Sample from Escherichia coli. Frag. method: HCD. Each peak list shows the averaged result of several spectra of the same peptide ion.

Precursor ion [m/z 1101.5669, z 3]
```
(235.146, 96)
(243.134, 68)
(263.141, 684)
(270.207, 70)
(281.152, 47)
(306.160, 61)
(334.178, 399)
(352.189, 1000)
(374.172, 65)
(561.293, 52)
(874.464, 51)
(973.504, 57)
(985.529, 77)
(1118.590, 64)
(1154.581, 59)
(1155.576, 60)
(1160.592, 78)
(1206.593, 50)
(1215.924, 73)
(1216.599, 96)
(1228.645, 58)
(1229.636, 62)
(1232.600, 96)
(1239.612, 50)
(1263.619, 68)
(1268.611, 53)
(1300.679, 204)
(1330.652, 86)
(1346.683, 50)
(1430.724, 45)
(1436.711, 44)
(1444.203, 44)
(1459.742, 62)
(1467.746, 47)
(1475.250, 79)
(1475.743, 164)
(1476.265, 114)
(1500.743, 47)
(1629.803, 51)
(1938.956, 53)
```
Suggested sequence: DLSDRLTGFLNNITLGELVN[Deamidated]NQEVLDVSGR
Assignment confidence: 50%
Next best: DLSDRLTGFLNNITLGELVNN[Deamidated]QEVLDVSGR (prob. 40%)
The peaks do not settle the modification site.
Assignments (top candidate):
1232.600 b11
1330.652 y12
985.529 y9-NH3
1118.590 b10
1459.742 b13
1938.956 y18-H2O
1629.803 y15
874.464 y8
1346.683 b12
1206.593 b22-NH3 2+
1436.711 y26 2+